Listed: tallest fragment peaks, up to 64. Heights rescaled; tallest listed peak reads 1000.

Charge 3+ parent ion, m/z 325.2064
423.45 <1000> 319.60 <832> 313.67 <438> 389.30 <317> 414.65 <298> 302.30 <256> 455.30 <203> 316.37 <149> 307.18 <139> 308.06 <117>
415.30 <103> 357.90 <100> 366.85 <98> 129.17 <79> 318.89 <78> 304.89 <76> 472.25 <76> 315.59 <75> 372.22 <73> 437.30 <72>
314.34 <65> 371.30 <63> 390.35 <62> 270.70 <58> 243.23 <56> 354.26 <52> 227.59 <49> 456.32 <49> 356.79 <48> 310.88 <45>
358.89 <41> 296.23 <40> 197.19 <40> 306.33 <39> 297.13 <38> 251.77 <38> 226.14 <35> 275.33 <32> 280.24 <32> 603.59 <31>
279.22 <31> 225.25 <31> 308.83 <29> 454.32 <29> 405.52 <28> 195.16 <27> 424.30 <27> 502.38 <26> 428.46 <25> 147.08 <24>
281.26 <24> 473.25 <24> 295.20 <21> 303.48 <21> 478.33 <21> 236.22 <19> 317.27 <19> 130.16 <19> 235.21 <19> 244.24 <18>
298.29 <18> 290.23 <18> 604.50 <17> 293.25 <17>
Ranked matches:
#1 KIETLNKK - 99%
Mods: none | Calculated mass: 972.5968 Da | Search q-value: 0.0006 | Observed mass: 972.597 Da
Fragment matches: 147.08 -> y(1) +K, 275.33 -> y(2) +K, 389.30 -> y(3) +N, 502.38 -> y(4) +L, 302.30 -> y(5)++ +T, 366.85 -> y(6)++ +E, 423.45 -> y(7)++ +I, 472.25 -> b(4), 357.90 -> y(6)-H2O++, 455.30 -> b(4)-NH3, 414.65 -> b(7)++ or y(7)-H2O++, 319.60 -> prec-H2O+++, 390.35 -> y(3) isotope, 456.32 -> b(4)-NH3 isotope, 473.25 -> b(4) isotope

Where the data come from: The sample comes from Clostridioides difficile 050-P50-2011. The digestion used trypsin. Instrument used: LTQ Orbitrap Elite. Fragmentation used: CID. The fragment scans are low resolution (about ±0.5 m/z).